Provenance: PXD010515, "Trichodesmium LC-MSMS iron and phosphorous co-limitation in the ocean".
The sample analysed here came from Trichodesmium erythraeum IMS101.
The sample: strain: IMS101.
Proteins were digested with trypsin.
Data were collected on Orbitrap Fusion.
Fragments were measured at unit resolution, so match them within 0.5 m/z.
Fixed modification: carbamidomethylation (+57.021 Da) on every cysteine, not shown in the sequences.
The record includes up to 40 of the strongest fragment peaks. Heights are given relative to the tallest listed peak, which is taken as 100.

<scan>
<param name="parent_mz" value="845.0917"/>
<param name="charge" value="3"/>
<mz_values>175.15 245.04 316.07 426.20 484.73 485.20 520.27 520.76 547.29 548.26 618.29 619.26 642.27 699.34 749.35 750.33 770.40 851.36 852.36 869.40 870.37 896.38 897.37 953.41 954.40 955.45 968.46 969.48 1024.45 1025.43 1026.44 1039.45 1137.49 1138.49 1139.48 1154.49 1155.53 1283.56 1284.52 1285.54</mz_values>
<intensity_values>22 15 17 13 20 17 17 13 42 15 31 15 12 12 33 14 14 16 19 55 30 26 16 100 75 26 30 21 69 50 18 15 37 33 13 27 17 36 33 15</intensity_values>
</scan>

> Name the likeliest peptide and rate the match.
IPTADNASVVADEILAGFMAGSIDR, 98%

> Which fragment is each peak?
175.15 y1+, 547.29 y5+, 618.29 y6+, 749.35 y7+, 896.38 y8+, 953.41 y9+, 1024.45 y10+, 1137.49 y11+, 770.40 b8+, 869.40 b9+, 968.46 b10+, 484.73 b10++, 1039.45 b11+, 520.27 b11++, 1154.49 b12+, 1283.56 b13+, 642.27 b13++, 699.34 b14++, 851.36 b9-H2O+, 852.36 b9-NH3+, 548.26 y5+ 13C, 619.26 y6+ 13C, 750.33 y7+ 13C, 870.37 b9+ 13C, 897.37 y8+ 13C, 954.40 y9+ 13C, 969.48 b10+ 13C, 1025.43 y10+ 13C, 1138.49 y11+ 13C, 1155.53 b12+ 13C, 1284.52 b13+ 13C

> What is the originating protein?
ATP synthase gamma chain (atpG, Q112Z7), residues 145 to 169.